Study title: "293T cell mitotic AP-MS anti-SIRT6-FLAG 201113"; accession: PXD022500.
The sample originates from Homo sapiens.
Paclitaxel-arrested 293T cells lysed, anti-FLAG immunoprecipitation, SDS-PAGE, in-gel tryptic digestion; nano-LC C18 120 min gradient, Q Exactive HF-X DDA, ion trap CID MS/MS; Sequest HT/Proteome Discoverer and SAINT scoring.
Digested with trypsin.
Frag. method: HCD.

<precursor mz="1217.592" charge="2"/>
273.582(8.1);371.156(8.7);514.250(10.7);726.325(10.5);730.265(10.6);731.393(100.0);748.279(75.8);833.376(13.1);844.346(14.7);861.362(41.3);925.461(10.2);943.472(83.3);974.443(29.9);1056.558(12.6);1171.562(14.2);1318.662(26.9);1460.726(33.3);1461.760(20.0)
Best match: [+57.0215]-TPDFDDLLAAFDIPDPTSLDAK (possible, 40%)
Observed mass: 2433.169 Da
Marked peaks: 371.156 b3, 514.250 internal-PTSLD, 730.265 b6-H2O, 731.393 y7, 748.279 b6, 861.362 b7, 925.461 y9-H2O, 943.472 y9, 974.443 b8, 1056.558 y10, 1318.662 y12, 1460.726 y14